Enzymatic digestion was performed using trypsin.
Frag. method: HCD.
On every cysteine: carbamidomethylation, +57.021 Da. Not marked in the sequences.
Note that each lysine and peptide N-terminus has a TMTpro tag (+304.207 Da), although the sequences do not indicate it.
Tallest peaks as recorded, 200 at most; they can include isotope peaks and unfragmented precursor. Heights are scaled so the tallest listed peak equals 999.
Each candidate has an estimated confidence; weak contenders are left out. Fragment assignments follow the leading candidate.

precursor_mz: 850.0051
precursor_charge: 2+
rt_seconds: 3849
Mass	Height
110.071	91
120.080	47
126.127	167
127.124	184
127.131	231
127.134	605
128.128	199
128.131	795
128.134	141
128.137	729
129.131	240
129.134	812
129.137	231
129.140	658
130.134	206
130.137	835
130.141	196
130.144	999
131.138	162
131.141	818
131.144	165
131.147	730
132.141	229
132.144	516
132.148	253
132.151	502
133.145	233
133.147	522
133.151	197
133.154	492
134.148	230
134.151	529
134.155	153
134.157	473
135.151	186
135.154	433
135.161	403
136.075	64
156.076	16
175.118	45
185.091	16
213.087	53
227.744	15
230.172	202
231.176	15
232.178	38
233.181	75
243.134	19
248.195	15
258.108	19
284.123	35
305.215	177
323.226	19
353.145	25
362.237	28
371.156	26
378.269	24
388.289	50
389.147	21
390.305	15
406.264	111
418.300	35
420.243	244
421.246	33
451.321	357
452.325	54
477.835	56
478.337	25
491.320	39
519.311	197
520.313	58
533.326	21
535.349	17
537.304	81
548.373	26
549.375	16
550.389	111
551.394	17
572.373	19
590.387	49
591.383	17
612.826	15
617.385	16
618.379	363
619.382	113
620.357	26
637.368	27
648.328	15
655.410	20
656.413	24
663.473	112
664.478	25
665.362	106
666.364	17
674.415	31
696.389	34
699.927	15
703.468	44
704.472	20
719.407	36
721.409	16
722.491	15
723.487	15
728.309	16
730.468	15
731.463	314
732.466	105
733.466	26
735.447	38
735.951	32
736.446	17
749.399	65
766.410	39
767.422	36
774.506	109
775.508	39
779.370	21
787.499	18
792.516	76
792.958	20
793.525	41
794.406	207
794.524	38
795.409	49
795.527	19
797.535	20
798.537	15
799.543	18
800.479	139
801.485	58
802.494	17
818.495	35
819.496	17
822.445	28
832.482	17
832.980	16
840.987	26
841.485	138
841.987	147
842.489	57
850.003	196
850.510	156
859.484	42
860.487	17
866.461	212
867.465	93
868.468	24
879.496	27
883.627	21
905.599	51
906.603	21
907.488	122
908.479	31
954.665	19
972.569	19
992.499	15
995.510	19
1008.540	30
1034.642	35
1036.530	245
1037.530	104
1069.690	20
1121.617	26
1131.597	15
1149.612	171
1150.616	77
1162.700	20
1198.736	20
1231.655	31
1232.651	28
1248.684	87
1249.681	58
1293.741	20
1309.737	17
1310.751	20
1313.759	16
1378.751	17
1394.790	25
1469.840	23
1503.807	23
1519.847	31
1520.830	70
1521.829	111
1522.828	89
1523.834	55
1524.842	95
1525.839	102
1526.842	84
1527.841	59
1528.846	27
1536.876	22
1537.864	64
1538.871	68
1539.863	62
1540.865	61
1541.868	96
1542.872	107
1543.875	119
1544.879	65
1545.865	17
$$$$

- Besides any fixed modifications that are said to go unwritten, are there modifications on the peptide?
  No, there is none to report.

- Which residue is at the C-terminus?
  Lysine, written K.

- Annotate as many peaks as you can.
  y1 +K 451.32; y2 +V 550.39; y3 +L 663.47; y4 +E 792.52; y5 +L 905.60; y6 +E 1034.64; y7 +Q 1162.70; y8 +M 1293.74; b1 +T 406.26; b2 +M 537.30; b3 +Q 665.36; b4 +E 794.41; b5 +L 907.49; b6 +E 1036.53; b7 +L 1149.61; b8 +V 1248.68; y4-H2O 774.51; b7-H2O 1131.60; b8-NH3 1231.66; a1 378.27; a3 637.37; a4 766.41; a5 879.50; a6 1008.54; a7 1121.62; p-NH3^2+ 841.49; p^2+ 850.00; int MQE 389.15; intact tag 305.22; tag reporter 126.13; tag reporter 127.12; tag reporter 127.13; tag reporter 127.13; tag reporter 128.13; tag reporter 128.13; tag reporter 128.13; tag reporter 128.14; tag reporter 129.13; tag reporter 129.13; tag reporter 129.14; tag reporter 129.14; tag reporter 130.13; tag reporter 130.14; tag reporter 130.14; tag reporter 130.14; tag reporter 131.14; tag reporter 131.14; tag reporter 131.14; tag reporter 131.15; tag reporter 132.14; tag reporter 132.14; tag reporter 132.15; tag reporter 132.15; tag reporter 133.15; tag reporter 133.15; tag reporter 133.15; tag reporter 133.15; tag reporter 134.15; tag reporter 134.15; tag reporter 134.16; tag reporter 134.16; tag reporter 135.15; tag reporter 135.15; tag reporter 135.16; y1 isotope 452.33; y2 isotope 551.39; y3 isotope 664.48; b3 isotope 666.36; y4-H2O isotope 775.51; y4 isotope 793.53; y4 2nd isotope 794.52; b4 isotope 795.41; y4 3rd isotope 795.53; p-NH3^2+ isotope 841.99; p-NH3^2+ 2nd isotope 842.49; p^2+ isotope 850.51; y5 isotope 906.60; b6 isotope 1037.53; b7 isotope 1150.62; b8-NH3 isotope 1232.65; b8 isotope 1249.68

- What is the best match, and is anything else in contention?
  TMQELELVK - high

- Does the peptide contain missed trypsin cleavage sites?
  The peptide contains none.

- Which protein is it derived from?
  GRIP and coiled-coil domain-containing protein 2 (GCC2, Q8IWJ2), residues 1141 to 1149.